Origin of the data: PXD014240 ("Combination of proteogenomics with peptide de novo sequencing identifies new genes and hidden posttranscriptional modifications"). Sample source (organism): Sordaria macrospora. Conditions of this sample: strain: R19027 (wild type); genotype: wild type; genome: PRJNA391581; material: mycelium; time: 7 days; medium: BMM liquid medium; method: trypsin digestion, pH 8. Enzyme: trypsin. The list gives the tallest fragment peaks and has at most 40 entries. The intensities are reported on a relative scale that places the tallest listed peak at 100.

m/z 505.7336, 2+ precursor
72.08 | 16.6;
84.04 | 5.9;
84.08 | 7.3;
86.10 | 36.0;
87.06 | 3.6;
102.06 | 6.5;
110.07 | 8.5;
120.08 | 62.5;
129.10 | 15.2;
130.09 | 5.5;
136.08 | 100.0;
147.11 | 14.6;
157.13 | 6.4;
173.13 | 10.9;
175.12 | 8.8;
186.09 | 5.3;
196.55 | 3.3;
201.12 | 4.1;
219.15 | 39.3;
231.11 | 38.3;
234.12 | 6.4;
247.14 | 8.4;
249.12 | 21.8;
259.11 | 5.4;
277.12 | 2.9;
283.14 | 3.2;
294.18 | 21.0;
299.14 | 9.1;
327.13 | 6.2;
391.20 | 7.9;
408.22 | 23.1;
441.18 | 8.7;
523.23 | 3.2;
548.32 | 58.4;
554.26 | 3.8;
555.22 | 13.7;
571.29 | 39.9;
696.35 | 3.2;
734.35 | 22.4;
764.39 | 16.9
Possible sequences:
1) EFYYNFK | firm, 99%
Mods: none | Formula: C51H63N9O13 | Calculated monoisotopic mass: 1009.4545 Da | Error: -1.9 ppm | Matched intensity: 57% | Backbone bonds with an ion: 5 of 6 | Species: Sordaria macrospora | Observed mass: 1009.453 Da | Order not shown by the fragments: E1-F2
Ion assignments:
| m/z | ion |
|---|---|
| 84.04 | imm. E-H2O |
| 84.08 | imm. K-NH3 |
| 87.06 | imm. N |
| 102.06 | a(1) |
| 120.08 | imm. F |
| 129.10 | y(1)-H2O |
| 130.09 | y(1)-NH3 |
| 136.08 | imm. Y |
| 147.11 | y(1) |
| 249.12 | a(2) |
| 259.11 | b(2)-H2O |
| 277.12 | b(2) |
| 294.18 | y(2) |
| 299.14 | internal-YY-CO |
| 327.13 | internal-YY |
| 391.20 | y(3)-NH3 |
| 408.22 | y(3) |
| 441.18 | internal-YYN |
| 554.26 | y(4)-NH3 |
| 571.29 | y(4) |
| 734.35 | y(5) |